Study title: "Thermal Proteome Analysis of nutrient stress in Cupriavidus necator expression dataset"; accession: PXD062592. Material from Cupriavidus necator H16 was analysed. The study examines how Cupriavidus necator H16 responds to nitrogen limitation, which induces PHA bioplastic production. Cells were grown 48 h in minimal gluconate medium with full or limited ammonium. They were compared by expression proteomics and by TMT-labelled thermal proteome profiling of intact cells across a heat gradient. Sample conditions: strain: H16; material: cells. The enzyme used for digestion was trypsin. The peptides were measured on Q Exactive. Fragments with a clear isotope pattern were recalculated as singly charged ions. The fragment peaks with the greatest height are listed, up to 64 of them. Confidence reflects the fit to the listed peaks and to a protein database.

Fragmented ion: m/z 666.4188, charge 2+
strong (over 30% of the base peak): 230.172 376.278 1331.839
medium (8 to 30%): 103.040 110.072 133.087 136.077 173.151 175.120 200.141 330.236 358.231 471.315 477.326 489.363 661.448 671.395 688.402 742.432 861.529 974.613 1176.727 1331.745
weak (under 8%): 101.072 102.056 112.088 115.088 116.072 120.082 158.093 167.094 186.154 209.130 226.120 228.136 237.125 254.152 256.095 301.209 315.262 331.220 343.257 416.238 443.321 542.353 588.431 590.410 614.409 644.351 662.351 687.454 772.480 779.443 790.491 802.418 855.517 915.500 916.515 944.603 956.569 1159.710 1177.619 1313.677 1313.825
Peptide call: [TMT6plex]-QIAEALTK[TMT6plex] (confidence 99%)
PTMs: a TMT 6/10/11-plex tag on the N-terminus and a TMT 6/10/11-plex tag on K8
Precursor mass error: +0.3 ppm
Bond coverage: 7 of 7
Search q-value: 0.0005
Protein match: CpaF family protein (cpaF2, Q0K4T6)
Neutral mass: 1330.823 Da
Annotation: {"101.072": "immonium Q", "102.056": "immonium E", "230.172": "cleaved tag", "330.236": "a1", "358.231": "b1", "376.278": "y1", "443.321": "a2", "471.315": "b2", "477.326": "y2", "542.353": "b3", "590.410": "y3", "661.448": "y4", "671.395": "b4", "742.432": "b5", "772.480": "y5-H2O", "790.491": "y5", "855.517": "b6", "861.529": "y6", "956.569": "b7", "974.613": "y7", "1331.839": "precursor"}